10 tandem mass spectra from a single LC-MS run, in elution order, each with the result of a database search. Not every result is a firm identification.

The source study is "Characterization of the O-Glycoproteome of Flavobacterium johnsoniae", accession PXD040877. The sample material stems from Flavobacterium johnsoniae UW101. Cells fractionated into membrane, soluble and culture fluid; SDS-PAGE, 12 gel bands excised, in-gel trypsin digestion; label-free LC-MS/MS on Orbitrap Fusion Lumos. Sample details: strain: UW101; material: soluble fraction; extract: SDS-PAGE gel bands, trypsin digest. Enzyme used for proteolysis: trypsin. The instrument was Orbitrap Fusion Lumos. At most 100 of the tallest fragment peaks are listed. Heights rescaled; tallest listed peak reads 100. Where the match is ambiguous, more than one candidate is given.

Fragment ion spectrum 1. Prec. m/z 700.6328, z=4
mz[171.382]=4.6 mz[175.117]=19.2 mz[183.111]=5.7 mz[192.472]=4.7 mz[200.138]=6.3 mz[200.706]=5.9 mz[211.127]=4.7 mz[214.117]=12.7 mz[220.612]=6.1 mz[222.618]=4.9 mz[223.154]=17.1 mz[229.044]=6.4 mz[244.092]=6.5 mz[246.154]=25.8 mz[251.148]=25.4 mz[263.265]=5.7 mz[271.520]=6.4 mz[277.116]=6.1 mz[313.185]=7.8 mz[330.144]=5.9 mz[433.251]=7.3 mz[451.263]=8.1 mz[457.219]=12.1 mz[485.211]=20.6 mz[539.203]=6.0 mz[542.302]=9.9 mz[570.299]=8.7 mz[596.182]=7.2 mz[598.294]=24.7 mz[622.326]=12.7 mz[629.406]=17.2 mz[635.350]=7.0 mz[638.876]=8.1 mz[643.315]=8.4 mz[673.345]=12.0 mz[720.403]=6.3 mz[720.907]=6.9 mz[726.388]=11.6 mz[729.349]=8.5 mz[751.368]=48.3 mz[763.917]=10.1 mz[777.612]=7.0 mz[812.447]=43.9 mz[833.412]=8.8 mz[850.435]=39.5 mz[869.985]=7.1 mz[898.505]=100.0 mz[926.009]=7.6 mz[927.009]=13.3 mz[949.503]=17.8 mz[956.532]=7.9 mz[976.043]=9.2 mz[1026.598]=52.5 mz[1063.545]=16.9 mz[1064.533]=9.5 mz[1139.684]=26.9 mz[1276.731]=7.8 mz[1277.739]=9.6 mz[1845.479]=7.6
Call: HITVNGEVVNIPSYHLKPGDK(cam)VAVR
Certainty: 70%
Fragment ions: 175.12: y1 | 629.41: y5 | 898.51: y8 | 1026.60: y9 | 1139.68: y10 | 1276.73: y11 | 638.88: y11^2 | 720.40: y12^2 | 763.92: y13^2 | 812.45: y14^2 | 926.01: y16^2 | 251.15: b2 | 451.26: b4 | 622.33: b6 | 751.37: b7 | 850.44: b8 | 949.50: b9 | 1063.55: b10 | 433.25: b4-H2O | 833.41: b8-NH3 | 223.15: a2 | 214.12: int(VN) | 313.19: int(VVN) | 485.21: int(PSYH) | 542.30: int(YHLK) | 598.29: int(PSYHL) | 726.39: int(PSYHLK) | 720.91: y12^2 M+1 | 1277.74: y11 M+1

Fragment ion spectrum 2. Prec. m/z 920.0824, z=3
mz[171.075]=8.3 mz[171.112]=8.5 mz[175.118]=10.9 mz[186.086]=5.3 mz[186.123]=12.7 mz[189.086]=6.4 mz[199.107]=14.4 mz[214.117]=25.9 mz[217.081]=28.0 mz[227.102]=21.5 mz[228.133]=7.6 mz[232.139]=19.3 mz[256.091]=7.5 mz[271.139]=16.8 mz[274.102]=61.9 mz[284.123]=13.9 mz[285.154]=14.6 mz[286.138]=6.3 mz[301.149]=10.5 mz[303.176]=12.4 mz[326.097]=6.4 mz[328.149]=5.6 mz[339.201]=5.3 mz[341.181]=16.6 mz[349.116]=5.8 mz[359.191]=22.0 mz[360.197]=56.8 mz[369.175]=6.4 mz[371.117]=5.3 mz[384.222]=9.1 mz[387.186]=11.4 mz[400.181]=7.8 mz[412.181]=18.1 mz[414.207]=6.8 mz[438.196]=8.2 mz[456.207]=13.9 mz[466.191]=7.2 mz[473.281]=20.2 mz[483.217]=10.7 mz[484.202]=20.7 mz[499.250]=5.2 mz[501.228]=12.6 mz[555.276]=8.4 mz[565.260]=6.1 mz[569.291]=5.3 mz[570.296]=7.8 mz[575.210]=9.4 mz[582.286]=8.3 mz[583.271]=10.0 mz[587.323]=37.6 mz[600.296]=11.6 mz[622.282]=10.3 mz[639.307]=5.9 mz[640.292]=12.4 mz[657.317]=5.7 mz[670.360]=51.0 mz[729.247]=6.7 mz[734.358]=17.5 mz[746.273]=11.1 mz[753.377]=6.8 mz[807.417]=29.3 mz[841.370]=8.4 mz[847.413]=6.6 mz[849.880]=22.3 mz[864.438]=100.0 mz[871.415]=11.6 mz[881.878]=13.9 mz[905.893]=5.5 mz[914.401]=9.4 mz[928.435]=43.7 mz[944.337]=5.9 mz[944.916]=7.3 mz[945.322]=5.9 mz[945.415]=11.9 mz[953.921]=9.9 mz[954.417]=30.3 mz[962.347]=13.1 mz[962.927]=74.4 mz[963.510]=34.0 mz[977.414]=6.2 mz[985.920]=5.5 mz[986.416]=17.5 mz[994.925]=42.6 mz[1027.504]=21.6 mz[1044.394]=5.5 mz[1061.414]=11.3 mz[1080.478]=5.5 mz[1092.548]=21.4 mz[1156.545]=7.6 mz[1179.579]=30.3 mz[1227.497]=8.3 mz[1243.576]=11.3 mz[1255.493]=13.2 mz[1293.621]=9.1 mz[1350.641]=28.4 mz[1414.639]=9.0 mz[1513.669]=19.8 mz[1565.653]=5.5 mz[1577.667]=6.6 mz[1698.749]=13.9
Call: TDGLNVGLPEGQM(diox)GNSEVGHM(ox)NLGAGR
Certainty: 90%
Explained intensity: 76%; Taxon: Flavobacterium johnsoniae
Fragment ions: 175.12: y1 | 232.14: y2 | 303.18: y3 | 360.20: y4 | 473.28: y5 | 587.32: y6 | 734.36: y7 | 871.42: y8 | 928.44: y9 | 1027.50: y10 | 1156.55: y11 | 1243.58: y12 | 1414.64: y14 | 1577.67: y15 | 881.88: y17^2 | 994.93: y19^2 | 217.08: b2 | 274.10: b3 | 387.19: b4 | 501.23: b5 | 600.30: b6 | 657.32: b7 | 570.30: y6-NH3 | 670.36: y7-CH4SO | 807.42: y8-CH4SO | 864.44: y9-CH4SO | 456.21: y9-NH3^2 | 963.51: y10-CH4SO | 1092.55: y11-CH4SO | 1179.58: y12-CH4SO | 1293.62: y13-CH4SO | 1350.64: y14-CH4SO | 1513.67: y15-CH4SO | 1698.75: y17-CH4SO | 849.88: y17-CH4SO^2 | 962.93: y19-CH4SO^2 | 985.92: y19-H2O^2 | 986.42: y19-NH3^2 | 256.09: b3-H2O | 369.18: b4-H2O | 483.22: b5-H2O | 484.20: b5-NH3 | 582.29: b6-H2O | 583.27: b6-NH3 | 639.31: b7-H2O | 640.29: b7-NH3 | 753.38: b8-NH3 | 189.09: a2 | 359.19: a4 | 914.40: precursor-NH3^3 | 186.09: int(GAG) | 271.14: int(NVG) | 284.12: int(PEG) | 285.15: int(GLN) | 286.14: int(DGL) | 349.12: int(GQM(diox)) | 384.22: int(GLNV) | 400.18: int(DGLN) | 412.18: int(PEGQ) | 575.21: int(PEGQM(diox))

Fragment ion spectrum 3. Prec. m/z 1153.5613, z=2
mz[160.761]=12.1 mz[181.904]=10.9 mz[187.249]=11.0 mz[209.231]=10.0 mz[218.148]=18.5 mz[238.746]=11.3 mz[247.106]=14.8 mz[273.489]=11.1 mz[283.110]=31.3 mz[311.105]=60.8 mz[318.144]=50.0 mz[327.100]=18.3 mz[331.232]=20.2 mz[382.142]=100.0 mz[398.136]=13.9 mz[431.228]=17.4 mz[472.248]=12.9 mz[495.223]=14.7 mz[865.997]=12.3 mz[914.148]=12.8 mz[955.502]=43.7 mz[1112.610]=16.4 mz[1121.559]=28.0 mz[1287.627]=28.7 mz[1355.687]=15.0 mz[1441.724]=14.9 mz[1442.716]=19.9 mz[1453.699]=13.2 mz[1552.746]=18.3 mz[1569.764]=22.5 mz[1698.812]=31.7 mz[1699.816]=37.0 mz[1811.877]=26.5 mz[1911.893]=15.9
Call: M(ox)YALLEQSNERPPSAEE(me)IAK
Certainty: 20%
Alternative assignments: M(ox)YALLEQSNERPPSAE(me)EIAK - 20%
The peaks do not settle the modification site.
Fragment ions for the leading candidate: 218.15: y2 | 331.23: y3 | 955.50: y9 | 1441.72: y13 | 1569.76: y14 | 1698.81: y15 | 1811.88: y16 | 311.11: b2 | 382.14: b3 | 495.22: b4 | 1552.75: y14-NH3 | 247.11: b2-CH4SO | 318.14: b3-CH4SO | 431.23: b4-CH4SO | 1287.63: b11-CH4SO | 1911.89: b17-CH4SO | 283.11: a2 | 1121.56: precursor-CH4SO^2 | 1442.72: y13 M+1 | 1699.82: y15 M+1

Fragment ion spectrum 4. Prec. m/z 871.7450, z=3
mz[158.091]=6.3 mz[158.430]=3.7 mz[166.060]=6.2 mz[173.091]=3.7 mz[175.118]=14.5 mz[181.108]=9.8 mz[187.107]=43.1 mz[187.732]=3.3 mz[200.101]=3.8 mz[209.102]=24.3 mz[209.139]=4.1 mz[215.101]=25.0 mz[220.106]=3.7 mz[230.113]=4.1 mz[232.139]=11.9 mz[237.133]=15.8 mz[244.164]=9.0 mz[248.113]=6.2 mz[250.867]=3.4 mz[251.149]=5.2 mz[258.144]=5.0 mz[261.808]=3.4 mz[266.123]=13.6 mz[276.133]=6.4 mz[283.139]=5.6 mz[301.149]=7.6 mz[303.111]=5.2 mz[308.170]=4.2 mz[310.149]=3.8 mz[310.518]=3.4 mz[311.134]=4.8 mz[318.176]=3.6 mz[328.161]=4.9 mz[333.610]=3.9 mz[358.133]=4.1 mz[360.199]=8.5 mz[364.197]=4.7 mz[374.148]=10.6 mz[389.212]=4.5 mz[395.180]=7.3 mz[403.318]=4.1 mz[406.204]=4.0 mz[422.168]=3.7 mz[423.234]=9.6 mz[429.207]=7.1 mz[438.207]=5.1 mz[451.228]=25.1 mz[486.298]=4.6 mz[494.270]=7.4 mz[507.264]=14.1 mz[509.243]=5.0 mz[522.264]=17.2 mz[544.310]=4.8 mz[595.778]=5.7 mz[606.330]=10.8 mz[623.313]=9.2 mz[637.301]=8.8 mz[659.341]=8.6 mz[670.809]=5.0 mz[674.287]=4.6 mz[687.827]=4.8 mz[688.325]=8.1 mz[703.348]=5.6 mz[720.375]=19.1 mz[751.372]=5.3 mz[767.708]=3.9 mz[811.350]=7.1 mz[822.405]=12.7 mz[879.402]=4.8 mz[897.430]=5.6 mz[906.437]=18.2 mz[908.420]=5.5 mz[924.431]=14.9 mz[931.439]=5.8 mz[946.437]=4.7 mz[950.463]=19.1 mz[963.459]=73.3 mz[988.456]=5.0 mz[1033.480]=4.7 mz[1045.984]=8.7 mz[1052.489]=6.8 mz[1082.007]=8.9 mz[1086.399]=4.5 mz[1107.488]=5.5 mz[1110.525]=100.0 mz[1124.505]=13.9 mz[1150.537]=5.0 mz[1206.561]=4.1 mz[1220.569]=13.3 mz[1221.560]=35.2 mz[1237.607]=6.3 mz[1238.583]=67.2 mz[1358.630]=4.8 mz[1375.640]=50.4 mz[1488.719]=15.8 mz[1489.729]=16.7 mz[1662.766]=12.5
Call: not identified

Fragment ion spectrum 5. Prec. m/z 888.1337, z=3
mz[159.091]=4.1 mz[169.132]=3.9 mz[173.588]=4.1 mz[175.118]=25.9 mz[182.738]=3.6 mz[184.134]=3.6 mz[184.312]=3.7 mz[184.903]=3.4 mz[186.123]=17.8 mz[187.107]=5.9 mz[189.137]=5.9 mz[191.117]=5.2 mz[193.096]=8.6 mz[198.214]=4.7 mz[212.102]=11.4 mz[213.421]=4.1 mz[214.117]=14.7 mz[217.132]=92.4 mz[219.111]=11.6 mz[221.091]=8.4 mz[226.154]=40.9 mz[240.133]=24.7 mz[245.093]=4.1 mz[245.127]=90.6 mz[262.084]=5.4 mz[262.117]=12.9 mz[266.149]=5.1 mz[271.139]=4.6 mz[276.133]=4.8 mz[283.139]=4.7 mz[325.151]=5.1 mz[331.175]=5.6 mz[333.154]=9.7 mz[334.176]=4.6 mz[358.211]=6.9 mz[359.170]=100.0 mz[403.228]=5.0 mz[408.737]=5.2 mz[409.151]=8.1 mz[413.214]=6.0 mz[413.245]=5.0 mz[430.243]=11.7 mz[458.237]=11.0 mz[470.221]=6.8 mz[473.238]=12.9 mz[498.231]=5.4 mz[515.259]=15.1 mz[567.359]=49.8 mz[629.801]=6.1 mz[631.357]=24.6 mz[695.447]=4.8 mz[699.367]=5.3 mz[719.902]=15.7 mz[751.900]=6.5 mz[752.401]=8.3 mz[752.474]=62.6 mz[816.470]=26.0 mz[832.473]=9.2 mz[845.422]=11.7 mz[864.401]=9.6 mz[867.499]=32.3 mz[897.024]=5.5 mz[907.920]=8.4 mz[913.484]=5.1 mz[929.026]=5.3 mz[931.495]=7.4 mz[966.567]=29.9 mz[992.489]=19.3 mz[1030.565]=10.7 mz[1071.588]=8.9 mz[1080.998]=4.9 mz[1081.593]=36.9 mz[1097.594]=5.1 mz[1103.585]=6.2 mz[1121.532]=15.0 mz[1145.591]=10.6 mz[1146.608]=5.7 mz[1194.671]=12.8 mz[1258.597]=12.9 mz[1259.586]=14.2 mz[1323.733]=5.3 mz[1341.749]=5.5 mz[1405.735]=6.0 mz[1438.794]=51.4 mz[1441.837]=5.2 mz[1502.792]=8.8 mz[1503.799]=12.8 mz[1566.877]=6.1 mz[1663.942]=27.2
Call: (+26)-FANVGYEKPKPFIDVDGKPM(ox)IVR
Certainty: 85%
Explained intensity: 65%; Taxon: Flavobacterium johnsoniae
Fragment ions: 175.12: y1 | 631.36: y5 | 816.47: y7 | 408.74: y7^2 | 931.50: y8 | 1030.57: y9 | 1145.59: y10 | 1405.74: y12 | 1502.79: y13 | 751.90: y13^2 | 245.13: b2 | 359.17: b3 | 458.24: b4 | 515.26: b5 | 567.36: y5-CH4SO | 695.45: y6-CH4SO | 752.47: y7-CH4SO | 867.50: y8-CH4SO | 913.48: y8-H2O | 966.57: y9-CH4SO | 1081.59: y10-CH4SO | 1194.67: y11-CH4SO | 1341.75: y12-CH4SO | 1438.79: y13-CH4SO | 719.90: y13-CH4SO^2 | 1663.94: y15-CH4SO | 498.23: b5-NH3 | 217.13: a2 | 331.18: a3 | 430.24: a4 | 271.14: int(NVG) | 358.21: int(PFI) | 473.24: int(PFID) | 752.40: y13^2 M+1 | 1503.80: y13 M+1

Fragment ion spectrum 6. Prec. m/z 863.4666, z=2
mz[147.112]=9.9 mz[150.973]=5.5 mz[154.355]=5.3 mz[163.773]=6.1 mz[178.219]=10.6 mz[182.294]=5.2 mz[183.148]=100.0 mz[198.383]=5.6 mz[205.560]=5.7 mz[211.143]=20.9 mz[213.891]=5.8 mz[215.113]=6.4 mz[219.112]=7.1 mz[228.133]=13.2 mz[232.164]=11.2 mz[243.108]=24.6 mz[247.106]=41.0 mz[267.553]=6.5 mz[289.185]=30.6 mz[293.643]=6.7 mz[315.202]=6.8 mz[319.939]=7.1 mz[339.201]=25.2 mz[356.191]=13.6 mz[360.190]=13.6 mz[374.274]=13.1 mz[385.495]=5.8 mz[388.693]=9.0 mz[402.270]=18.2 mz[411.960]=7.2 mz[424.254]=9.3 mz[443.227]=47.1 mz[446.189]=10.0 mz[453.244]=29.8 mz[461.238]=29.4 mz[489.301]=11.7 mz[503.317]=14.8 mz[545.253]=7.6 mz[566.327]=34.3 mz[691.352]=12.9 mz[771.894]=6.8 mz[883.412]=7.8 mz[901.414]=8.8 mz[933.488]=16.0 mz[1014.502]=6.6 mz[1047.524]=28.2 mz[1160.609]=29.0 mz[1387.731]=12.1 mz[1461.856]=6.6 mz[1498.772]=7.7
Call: (+26)-AIQNLINIESDDKVK
Certainty: 85%
Explained intensity: 53%; Taxon: Flavobacterium johnsoniae
Fragment ions: 147.11: y1 | 374.27: y3 | 489.30: y4 | 691.35: y6 | 933.49: y8 | 1047.52: y9 | 1160.61: y10 | 1387.73: y12 | 211.14: b2 | 339.20: b3 | 453.24: b4 | 566.33: b5 | 1498.77: y13-NH3 | 183.15: a2 | 215.11: int(QN-CO) | 228.13: int(NL) | 243.11: int(QN) | 356.19: int(IQN) | 446.19: int(SDDK)

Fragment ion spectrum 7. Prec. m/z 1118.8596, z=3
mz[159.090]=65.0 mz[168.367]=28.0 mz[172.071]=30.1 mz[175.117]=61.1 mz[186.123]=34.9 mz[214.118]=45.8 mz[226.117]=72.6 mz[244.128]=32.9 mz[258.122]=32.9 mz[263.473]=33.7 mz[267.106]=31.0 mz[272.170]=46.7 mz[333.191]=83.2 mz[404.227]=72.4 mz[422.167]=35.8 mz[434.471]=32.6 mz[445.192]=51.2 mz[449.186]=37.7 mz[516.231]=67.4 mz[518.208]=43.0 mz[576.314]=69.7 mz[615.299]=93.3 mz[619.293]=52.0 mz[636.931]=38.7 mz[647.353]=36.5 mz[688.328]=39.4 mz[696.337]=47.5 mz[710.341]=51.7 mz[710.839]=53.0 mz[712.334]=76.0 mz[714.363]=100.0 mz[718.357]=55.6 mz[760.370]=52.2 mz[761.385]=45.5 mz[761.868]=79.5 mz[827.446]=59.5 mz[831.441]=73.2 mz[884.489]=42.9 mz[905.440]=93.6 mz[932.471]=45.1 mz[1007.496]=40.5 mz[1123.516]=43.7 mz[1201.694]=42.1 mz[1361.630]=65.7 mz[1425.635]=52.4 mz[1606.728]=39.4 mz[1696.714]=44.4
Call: HSAH(ox)AVVIGSGGYGNVFFLSTNAM(ox)GSNATAAWK
Certainty: 20%
Alternative assignments: H(ox)SAHAVVIGSGGYGNVFFLSTNAM(ox)GSNATAAWK - 20%
The peaks do not settle the modification site.
Fragment ions for the leading candidate: 333.19: y2 | 404.23: y3 | 576.31: y5 | 647.35: y6 | 761.39: y7 | 905.44: y9 | 1123.52: y11 | 1425.64: y14 | 449.19: b4 | 619.29: b6 | 718.36: b7 | 831.44: b8 | 712.33: b15^2 | 761.87: b16^2 | 1361.63: y14-CH4SO | 226.12: int(ATA-H2O) | 244.13: int(ATA) | 159.09: imm(W)

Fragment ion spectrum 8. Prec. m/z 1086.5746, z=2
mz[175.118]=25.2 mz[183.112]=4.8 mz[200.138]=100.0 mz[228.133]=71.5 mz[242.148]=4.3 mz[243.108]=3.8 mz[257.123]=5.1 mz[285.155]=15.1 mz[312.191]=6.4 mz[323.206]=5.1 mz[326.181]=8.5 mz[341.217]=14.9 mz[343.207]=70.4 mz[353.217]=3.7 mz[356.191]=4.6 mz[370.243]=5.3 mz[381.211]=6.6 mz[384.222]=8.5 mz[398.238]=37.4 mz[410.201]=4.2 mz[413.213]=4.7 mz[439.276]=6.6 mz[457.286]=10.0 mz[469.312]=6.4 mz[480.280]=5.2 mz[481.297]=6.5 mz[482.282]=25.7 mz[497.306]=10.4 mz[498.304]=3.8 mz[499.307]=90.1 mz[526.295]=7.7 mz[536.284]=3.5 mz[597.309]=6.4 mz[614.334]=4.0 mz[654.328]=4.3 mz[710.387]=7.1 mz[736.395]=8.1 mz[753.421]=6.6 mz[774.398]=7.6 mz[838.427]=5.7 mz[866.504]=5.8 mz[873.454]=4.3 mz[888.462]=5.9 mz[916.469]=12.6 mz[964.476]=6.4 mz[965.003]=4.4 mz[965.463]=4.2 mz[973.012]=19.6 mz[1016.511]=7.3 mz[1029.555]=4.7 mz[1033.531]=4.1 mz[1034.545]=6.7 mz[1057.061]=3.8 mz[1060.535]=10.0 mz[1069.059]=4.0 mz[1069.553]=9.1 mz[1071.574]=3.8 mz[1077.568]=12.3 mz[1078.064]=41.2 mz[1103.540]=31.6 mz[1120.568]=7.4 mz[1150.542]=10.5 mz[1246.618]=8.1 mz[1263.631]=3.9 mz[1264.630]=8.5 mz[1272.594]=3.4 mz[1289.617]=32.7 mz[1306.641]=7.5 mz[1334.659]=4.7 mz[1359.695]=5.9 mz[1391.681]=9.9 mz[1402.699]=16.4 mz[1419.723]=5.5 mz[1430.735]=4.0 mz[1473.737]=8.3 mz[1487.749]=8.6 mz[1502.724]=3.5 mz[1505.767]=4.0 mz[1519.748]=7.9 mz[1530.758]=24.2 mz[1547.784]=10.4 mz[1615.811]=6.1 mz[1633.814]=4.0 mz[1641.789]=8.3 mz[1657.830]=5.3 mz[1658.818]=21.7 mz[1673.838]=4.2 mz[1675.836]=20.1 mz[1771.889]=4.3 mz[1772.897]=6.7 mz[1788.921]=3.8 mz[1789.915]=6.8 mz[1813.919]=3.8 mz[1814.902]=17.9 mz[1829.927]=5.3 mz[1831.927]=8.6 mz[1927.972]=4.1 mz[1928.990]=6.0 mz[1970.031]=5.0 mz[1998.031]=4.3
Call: NIIGVQGALWSE(me)YLDRPAR
Certainty: 90%
Explained intensity: 77%; Taxon: Flavobacterium johnsoniae
Fragment ions: 175.12: y1 | 343.21: y3 | 499.31: y4 | 614.33: y5 | 1033.53: y8 | 1120.57: y9 | 1306.64: y10 | 1419.72: y11 | 1547.78: y13 | 774.40: y13^2 | 1675.84: y14 | 838.43: y14^2 | 1831.93: y16 | 916.47: y16^2 | 973.01: y17^2 | 1029.56: y18^2 | 228.13: b2 | 341.22: b3 | 398.24: b4 | 497.31: b5 | 753.42: b8 | 866.50: b9 | 1673.84: b15 | 1998.03: b18 | 326.18: y3-NH3 | 481.30: y4-H2O | 482.28: y4-NH3 | 597.31: y5-NH3 | 710.39: y6-NH3 | 873.45: y7-NH3 | 1016.51: y8-NH3 | 1103.54: y9-NH3 | 1289.62: y10-NH3 | 1402.70: y11-NH3 | 1473.74: y12-NH3 | 1530.76: y13-NH3 | 1657.83: y14-H2O | 1658.82: y14-NH3 | 1813.92: y16-H2O | 1814.90: y16-NH3 | 323.21: b3-H2O | 381.21: b4-NH3 | 480.28: b5-NH3 | 736.40: b8-NH3 | 200.14: a2 | 370.24: a4 | 469.31: a5 | 1970.03: a18 | 1077.57: precursor-H2O^2 | 1078.06: precursor-NH3^2 | 242.15: int(GAL) | 257.12: int(QGA) | 285.16: int(GVQ) | 356.19: int(VQGA)

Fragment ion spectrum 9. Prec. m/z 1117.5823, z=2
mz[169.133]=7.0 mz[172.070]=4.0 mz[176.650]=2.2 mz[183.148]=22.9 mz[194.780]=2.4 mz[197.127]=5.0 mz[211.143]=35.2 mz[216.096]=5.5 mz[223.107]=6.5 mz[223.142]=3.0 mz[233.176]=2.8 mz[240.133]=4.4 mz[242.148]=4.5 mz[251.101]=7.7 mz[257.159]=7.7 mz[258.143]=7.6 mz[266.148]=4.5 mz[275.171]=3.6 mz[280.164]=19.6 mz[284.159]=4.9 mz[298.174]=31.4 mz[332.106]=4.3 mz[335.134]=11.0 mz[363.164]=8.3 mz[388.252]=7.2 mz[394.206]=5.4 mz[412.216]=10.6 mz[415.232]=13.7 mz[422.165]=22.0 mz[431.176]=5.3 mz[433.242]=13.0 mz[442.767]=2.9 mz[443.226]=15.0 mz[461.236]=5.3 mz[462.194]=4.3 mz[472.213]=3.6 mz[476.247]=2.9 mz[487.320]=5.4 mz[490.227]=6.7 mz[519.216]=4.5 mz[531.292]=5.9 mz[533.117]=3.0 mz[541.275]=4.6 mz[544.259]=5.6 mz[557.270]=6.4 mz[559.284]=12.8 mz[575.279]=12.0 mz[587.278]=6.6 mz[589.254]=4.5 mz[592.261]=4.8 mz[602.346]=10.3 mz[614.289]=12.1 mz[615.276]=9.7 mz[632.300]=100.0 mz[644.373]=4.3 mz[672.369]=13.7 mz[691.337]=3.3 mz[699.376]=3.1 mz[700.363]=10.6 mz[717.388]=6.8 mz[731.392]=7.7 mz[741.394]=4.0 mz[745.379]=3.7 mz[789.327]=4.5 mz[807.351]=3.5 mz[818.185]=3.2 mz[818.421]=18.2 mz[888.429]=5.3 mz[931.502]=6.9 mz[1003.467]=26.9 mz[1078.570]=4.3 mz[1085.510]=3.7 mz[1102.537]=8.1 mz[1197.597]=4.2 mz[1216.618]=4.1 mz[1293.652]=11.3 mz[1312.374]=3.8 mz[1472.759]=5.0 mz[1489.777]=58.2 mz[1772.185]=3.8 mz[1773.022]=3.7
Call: (+26)-LASYNGIPVSQFLSEDVLQK
Certainty: 90%
Explained intensity: 75%; Taxon: Flavobacterium johnsoniae
Fragment ions: 275.17: y2 | 388.25: y3 | 487.32: y4 | 602.35: y5 | 731.39: y6 | 818.42: y7 | 931.50: y8 | 1078.57: y9 | 1293.65: y11 | 1489.78: y13 | 211.14: b2 | 298.17: b3 | 461.24: b4 | 575.28: b5 | 632.30: b6 | 745.38: b7 | 257.16: y2-H2O | 258.14: y2-NH3 | 1472.76: y13-NH3 | 280.16: b3-H2O | 443.23: b4-H2O | 557.27: b5-H2O | 614.29: b6-H2O | 615.28: b6-NH3 | 183.15: a2 | 433.24: a4 | 717.39: a7 | 169.13: int(PV-CO) | 172.07: int(NG) | 197.13: int(PV) | 216.10: int(SQ) | 223.11: int(SY-CO) | 242.15: int(LQ) | 251.10: int(SY) | 266.15: int(PVS-H2O) | 284.16: int(PVS) | 332.11: int(SED) | 335.13: int(YNG) | 363.16: int(SQF) | 412.22: int(PVSQ) | 422.17: int(SYNG) | 431.18: int(SEDV) | 476.25: int(SQFL) | 559.28: int(PVSQF) | 672.37: int(PVSQFL)

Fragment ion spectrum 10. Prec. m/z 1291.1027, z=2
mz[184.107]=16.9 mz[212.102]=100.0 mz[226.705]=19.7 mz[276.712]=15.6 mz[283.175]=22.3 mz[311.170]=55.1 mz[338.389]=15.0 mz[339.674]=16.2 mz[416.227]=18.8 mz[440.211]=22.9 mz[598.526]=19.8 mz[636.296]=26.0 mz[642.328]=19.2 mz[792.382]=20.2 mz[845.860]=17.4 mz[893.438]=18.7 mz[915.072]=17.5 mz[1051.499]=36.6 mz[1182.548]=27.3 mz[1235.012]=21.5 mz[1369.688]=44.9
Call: (+26)-NAVEEDQIDFVIMGTTGVSDWTK
Certainty: 40%
Fragment ions: 636.30: y5 | 792.38: y7 | 893.44: y8 | 1051.50: y10 | 1182.55: y11 | 212.10: b2 | 311.17: b3 | 440.21: b4 | 416.23: y3-H2O | 184.11: a2 | 283.18: a3